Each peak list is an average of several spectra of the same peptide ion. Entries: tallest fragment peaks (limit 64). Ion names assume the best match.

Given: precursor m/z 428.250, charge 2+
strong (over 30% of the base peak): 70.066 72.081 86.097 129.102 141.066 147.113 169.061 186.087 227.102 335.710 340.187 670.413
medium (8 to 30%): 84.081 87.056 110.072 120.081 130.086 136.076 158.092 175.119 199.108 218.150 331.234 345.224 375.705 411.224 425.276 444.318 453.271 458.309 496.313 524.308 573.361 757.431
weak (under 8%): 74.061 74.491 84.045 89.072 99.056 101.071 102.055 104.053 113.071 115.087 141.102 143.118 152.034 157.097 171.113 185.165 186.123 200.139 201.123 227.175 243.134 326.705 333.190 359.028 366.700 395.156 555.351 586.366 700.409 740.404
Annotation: 147.113: y1, 218.150: y2, 331.234: y3, 444.318: y4, 573.361: y5, 670.413: y6, 335.710: y6^2+, 186.087: b2, 129.102: y1-18, 130.086: y1-17, 200.139: y2-18, 201.123: y2-17, 555.351: y5-18, 326.705: y6-18^2+, 169.061: b2-17, 395.156: b4-17, 158.092: a2, 199.108: internal PE-28, 227.102: internal PE, 227.175: internal LL, 243.134: internal EL, 340.187: internal PEL, 453.271: internal PELL, 524.308: internal PELLA, 70.066: P immonium, 84.045: E-18 immonium, 84.081: K-17 immonium, 86.097: L/I immonium, 87.056: N immonium, 102.055: E immonium
Suggested sequence: ANPELLAK
Chance of being right: 99%
Competing matches: none in contention
PTMs: none | From protein: Iron uptake system component EfeO (efeO, P0AB24) | Taxon: Escherichia coli | Residues the ladder does not order: A1-N2

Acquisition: Species of origin: Escherichia coli. Dissociation method: HCD.